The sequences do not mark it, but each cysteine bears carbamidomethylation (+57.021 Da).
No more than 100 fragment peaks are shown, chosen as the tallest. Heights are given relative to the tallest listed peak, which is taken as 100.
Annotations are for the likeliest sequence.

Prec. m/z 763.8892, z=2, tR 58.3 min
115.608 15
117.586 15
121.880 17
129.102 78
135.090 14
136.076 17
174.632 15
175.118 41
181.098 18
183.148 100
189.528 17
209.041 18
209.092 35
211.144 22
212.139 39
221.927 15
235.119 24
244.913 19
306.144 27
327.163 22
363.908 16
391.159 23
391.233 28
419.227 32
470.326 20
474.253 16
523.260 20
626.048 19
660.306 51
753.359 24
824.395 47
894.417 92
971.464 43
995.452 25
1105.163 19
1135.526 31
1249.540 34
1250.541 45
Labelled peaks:
  175.118 y1+ +R
  660.306 y6+
  894.417 y8+ +PH
  209.092 b2+ +[Gln->pyro-Glu]-QP
  306.144 b3+ +P
  419.227 b4+ +I
  474.253 b9-NH3++
  181.098 a2+
  391.233 a4+
Best hit: [Gln->pyro-Glu]-QPPILTPHPGEMAR (90%)
Elemental formula: C68H107N19O19S
Calculated mass: 1525.7711 Da
Mass error: -4.8 ppm
Matched intensity: 29%
Backbone bonds with an ion: 6 of 13
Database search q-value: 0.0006
Observed mass: 1525.764 Da

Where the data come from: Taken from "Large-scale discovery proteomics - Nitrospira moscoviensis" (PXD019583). The sample is from Nitrospira moscoviensis. Recorded for this sample: run type: fraction series; strain: M-1; genome: NZ_CP011801.1; material: cells; medium: NOB mineral salts medium with nitrite; setting: membrane bioreactor, steady state; extract: soluble protein fraction, high pH reversed-phase fractionated; fraction: high pH fraction 5. The digestion used trypsin. Spectra were acquired on Q Exactive.